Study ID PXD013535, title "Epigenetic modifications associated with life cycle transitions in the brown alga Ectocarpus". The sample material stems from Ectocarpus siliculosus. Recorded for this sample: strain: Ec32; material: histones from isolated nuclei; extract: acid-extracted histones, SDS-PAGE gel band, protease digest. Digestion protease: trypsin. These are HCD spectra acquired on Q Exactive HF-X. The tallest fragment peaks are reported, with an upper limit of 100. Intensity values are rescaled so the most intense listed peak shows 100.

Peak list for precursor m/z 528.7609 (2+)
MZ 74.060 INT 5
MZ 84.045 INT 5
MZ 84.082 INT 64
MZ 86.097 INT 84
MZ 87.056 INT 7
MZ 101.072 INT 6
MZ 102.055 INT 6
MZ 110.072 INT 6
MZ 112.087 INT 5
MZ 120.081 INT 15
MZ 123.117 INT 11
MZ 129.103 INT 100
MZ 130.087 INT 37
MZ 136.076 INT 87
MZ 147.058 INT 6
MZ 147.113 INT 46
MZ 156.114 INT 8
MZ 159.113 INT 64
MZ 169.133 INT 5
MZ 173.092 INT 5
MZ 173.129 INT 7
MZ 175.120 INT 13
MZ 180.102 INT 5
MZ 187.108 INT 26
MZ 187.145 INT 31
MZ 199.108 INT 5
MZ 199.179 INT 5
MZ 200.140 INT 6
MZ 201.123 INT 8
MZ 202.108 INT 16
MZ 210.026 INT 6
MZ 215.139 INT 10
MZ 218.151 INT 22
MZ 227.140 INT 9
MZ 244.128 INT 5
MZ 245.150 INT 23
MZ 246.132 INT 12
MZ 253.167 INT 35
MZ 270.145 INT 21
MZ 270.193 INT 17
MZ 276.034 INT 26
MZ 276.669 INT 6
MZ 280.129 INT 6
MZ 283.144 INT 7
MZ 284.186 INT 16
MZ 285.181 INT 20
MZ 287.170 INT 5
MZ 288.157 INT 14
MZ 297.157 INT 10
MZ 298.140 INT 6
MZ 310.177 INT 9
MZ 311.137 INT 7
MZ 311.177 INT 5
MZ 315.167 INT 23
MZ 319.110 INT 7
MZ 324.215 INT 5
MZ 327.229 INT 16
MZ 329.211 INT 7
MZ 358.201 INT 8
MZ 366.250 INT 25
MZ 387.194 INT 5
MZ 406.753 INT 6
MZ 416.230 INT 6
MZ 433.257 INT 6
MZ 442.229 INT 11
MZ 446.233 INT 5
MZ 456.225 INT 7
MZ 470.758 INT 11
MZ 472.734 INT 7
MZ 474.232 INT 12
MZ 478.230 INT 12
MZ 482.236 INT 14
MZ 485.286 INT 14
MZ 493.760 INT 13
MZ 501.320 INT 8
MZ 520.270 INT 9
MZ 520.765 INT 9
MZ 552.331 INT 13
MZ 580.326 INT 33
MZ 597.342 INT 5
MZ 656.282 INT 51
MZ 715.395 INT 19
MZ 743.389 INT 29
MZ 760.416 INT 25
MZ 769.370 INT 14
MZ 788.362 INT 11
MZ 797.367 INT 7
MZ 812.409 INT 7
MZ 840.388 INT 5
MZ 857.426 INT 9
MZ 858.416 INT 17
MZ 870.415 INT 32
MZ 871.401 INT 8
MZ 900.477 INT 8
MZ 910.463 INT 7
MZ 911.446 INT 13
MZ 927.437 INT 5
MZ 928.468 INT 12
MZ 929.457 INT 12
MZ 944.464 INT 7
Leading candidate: SVTIC[Propionamide]GYSR
Assignment confidence: fair, 75%
Next best: none of these (speculative, 25%)
Identified fragments: y1 = 175.120, y4 = 482.236, y5 = 656.282, y6 = 769.370, y7 = 870.415, b2 = 187.108, b3 = 288.157, b3-H2O = 270.145, a2 = 159.113, imm. T = 74.060, imm. L/I = 86.097, imm. R-NH3 = 112.087, imm. Y = 136.076